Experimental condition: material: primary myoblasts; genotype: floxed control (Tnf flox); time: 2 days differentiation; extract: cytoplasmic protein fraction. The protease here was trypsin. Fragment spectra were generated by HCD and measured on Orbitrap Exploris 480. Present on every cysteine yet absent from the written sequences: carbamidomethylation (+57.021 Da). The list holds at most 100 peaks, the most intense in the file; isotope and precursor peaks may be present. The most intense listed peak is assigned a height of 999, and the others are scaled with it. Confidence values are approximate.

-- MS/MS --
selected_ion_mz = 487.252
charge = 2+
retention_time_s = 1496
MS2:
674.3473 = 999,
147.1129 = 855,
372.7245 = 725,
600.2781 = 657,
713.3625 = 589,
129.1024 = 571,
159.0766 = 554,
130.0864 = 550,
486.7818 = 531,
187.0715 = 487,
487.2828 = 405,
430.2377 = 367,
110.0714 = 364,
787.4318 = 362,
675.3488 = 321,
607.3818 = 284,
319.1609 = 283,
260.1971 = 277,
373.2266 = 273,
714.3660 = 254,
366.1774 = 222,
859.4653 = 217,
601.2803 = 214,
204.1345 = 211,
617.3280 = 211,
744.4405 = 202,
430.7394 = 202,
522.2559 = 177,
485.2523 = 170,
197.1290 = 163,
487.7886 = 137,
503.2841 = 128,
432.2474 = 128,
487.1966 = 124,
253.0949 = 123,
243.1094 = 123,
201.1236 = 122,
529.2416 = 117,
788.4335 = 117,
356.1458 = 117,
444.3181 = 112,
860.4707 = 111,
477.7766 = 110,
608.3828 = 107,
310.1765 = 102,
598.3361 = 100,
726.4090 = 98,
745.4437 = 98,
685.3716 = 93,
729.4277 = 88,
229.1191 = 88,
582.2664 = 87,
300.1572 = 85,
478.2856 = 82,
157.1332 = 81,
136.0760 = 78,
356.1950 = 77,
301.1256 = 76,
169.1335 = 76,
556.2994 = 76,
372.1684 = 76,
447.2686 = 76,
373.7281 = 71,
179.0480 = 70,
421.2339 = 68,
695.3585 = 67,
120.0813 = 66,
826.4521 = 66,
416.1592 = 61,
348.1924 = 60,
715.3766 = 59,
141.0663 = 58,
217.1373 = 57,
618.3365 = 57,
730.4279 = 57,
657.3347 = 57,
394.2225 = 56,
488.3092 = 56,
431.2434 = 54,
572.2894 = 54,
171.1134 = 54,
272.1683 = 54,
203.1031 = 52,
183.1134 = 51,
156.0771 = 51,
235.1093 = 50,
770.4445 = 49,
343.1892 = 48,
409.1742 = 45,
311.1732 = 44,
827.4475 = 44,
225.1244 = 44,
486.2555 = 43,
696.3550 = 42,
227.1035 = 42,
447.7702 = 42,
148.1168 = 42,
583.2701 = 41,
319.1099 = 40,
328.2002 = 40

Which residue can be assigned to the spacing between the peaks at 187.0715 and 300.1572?
The distance between the peaks is 113.0857, which fits the residue mass of leucine or isoleucine (L/I), 113.0841.

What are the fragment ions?
674.35: y7 | 147.11: y1 | 129.10: y1-H2O | 159.08: a2 | 130.09: y1-NH3 | 187.07: b2 | 787.43: y8 | 675.35: y7 iso1 | 319.16: y3 | 204.13: y2 | 617.33: y6 | 503.28: y5 | 432.25: y4 | 243.11: int(GNA) | 788.43: y8 iso1 | 300.16: b3 | 356.20: int(ALGN) | 618.34: y6 iso1 | 394.22: y8++ | 148.12: y1 iso1

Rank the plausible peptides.
DALGNAIDGK
Match confidence: firm, 99%
Also possible: nothing close

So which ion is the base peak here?
The signal at m/z 674.3473 is annotated y7: the last 7 residues (GNAIDGK), charge 1+.

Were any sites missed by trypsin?
None present.

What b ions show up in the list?
b2 and b3.